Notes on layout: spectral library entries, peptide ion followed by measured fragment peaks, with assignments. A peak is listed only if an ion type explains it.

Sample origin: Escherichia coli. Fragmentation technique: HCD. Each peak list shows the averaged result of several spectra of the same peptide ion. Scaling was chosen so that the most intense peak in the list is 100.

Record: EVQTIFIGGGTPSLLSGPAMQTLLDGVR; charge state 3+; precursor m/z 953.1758
1754.955  19 <b18>
1457.786  36 <y14>
1344.700  100 <y13>
1326.673  9 <y13-H2O>
1257.668  74 <y12>
1200.645  87 <b12>
1103.586  22 <b11>
1085.564  10 <b11-H2O>
1032.552  39 <y9>
901.514  40 <y8>
884.487  9 <y8-NH3>
877.979  14 <y17 2+>
831.462  13 <b7>
814.440  8 <b7-NH3>
813.450  14 <b7-H2O>
773.457  33 <y7>
718.378  20 <b6>
700.369  21 <b6-H2O>
672.407  16 <y6>
629.336  9 <y12 2+>
600.827  21 <y11 2+>
571.311  18 <b5>
559.325  23 <y5>
553.300  50 <b5-H2O>
458.226  21 <b4>
446.238  21 <y4>
440.213  46 <b4-H2O>
411.261  8 <internal-PSLL>
357.178  15 <b3>
339.167  14 <b3-H2O>
331.210  68 <y3>
298.177  16 <internal-PSL>
280.167  15 <y5 2+>
230.115  17 <internal-QT>
226.119  12 <internal-GPA>
212.104  20 <internal-QT-H2O>
211.109  7 <b2-H2O>
Confidence: secure

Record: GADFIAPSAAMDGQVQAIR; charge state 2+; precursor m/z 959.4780
1414.712  39 <y14>
1343.677  100 <y13>
1246.630  8 <y12>
1088.545  14 <y10>
1017.512  10 <y9>
886.473  10 <y8>
771.447  16 <y7>
672.338  10 <b7>
575.292  9 <b6>
504.245  13 <b5>
476.251  10 <a5>
391.162  13 <b4>
363.169  11 <a4>
244.094  16 <b3>
230.114  12 <internal-SAA>
175.119  12 <y1>
169.097  6 <internal-AP>
Confidence: secure

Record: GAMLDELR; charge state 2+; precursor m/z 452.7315
776.397  24 <y6>
645.357  70 <y5>
532.273  62 <y4>
515.246  4 <y4-NH3>
417.246  31 <y3>
399.233  4 <y3-H2O>
288.203  40 <y2>
271.176  9 <y2-NH3>
260.106  10 <b3>
245.131  5 <internal-ML>
245.077  8 <internal-DE>
229.118  6 <internal-LD>
217.137  27 <internal-ML-CO>
201.123  5 <internal-LD-CO>
175.119  46 <y1>
158.092  14 <y1-NH3>
129.066  14 <b2>
112.087  5 <imm R-NH3>
104.053  100 <imm M>
102.055  5 <imm E>
101.071  28 <a2>
Confidence: secure